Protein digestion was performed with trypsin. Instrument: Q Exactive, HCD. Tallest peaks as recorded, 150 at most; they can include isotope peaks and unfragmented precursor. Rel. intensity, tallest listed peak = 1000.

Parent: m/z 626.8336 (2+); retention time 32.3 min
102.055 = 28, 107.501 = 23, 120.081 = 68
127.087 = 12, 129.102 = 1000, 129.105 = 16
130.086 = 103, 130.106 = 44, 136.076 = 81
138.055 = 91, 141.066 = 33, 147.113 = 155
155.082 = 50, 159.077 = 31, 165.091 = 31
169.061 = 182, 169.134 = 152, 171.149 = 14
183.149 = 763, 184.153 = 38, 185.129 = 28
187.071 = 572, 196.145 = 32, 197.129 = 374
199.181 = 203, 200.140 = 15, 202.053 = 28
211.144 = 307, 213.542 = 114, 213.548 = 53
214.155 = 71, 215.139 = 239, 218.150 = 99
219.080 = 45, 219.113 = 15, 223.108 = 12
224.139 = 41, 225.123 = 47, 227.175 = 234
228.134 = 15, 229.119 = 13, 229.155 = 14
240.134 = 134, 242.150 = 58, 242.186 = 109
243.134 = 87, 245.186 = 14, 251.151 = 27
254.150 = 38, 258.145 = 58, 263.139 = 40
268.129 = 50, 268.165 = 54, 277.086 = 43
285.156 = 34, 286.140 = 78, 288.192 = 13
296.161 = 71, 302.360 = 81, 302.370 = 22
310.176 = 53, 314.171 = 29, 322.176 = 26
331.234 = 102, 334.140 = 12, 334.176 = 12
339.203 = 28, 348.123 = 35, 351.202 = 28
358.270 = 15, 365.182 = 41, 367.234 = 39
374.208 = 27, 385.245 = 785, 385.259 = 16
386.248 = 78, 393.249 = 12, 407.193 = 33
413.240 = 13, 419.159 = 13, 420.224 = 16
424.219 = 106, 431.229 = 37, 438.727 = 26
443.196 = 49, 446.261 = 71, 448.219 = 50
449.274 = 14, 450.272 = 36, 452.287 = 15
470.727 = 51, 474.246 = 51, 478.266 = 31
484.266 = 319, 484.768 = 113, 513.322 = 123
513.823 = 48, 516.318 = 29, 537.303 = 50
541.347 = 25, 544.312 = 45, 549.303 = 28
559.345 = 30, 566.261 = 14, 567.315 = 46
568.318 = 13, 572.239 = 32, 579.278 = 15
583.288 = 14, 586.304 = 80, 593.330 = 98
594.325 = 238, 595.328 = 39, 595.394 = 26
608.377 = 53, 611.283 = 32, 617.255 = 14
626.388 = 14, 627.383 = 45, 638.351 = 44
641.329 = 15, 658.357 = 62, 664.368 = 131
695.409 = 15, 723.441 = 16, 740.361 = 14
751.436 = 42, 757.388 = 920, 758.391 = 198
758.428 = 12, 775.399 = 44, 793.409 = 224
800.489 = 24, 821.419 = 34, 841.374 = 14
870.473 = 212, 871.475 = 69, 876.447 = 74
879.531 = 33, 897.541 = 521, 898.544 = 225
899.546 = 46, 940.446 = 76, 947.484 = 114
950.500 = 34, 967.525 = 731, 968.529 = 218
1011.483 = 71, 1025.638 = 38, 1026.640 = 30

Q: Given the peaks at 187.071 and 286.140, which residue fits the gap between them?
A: Gap: 99.069 | Match: valine (V) | Residue mass: 99.068

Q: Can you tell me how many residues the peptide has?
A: Residue count: 11.

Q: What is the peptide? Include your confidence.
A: EGVPIYGLNYK [0.99]

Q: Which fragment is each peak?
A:
  147.113 y1
  310.176 y2
  424.219 y3
  537.303 y4
  594.325 y5
  757.388 y6
  870.473 y7
  967.525 y8
  484.266 y8^2
  187.071 b2
  286.140 b3
  129.102 y1-18
  130.086 y1-17
  407.193 y3-17
  740.361 y6-17
  950.500 y8-17
  169.061 b2-18
  268.129 b3-18
  365.182 b4-18
  478.266 b5-18
  641.329 b6-18
  102.055 a1
  159.077 a2
  258.145 a3
  254.150 internal GVP
  285.156 internal GLN
  334.176 internal IYG
  367.234 internal GVPI
  374.208 internal PIY
  431.229 internal PIYG
  448.219 internal YGLN
  544.312 internal PIYGL
  658.357 internal PIYGLN
  136.076 Y immonium
  130.106 y1-18 M+1
  484.768 y8^2 M+1
  595.328 y5 M+1
  758.391 y6 M+1
  871.475 y7 M+1
  968.529 y8 M+1

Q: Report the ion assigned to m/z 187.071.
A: Ion b2 is the peak at m/z 187.071: the first 2 residues (EG), charge 1+.

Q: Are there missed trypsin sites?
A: Missed cleavages: none.